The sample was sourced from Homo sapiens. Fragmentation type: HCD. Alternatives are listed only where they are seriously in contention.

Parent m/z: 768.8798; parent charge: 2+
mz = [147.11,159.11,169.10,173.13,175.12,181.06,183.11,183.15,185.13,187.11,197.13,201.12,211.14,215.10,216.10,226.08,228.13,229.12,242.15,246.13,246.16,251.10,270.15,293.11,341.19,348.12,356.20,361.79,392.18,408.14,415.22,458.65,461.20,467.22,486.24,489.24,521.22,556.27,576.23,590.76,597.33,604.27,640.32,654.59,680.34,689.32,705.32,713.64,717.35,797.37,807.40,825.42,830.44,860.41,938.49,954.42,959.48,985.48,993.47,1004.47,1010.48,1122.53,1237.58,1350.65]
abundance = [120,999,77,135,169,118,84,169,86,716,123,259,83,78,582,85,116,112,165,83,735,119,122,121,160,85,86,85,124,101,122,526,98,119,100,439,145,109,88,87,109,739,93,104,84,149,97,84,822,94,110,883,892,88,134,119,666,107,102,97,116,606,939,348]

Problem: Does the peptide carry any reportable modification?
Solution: No, nothing to report.

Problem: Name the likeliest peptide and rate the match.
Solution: SVIDYELIDQDAR
Assignment confidence: 99%

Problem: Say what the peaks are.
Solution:
  159.11 a2+
  169.10 b2-H2O+
  175.12 y1+
  187.11 b2+
  201.12 int. ID-CO
  229.12 int. ID
  246.16 y2+
  293.11 int. YE
  408.14 int. DYE
  415.22 b4+
  489.24 y4+
  521.22 int. IDYE
  604.27 y5+
  689.32 b6-H2O+
  717.35 y6+
  830.44 y7+
  959.48 y8+
  1122.53 y9+
  1237.58 y10+
  1350.65 y11+

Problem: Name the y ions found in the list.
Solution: y1, y2, y4, y5, y6, y7, y8, y9, y10 and y11.

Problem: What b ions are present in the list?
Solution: b2 and b4.

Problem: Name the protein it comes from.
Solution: Annexin A2 (ANXA2, P07355), residues 184 to 196.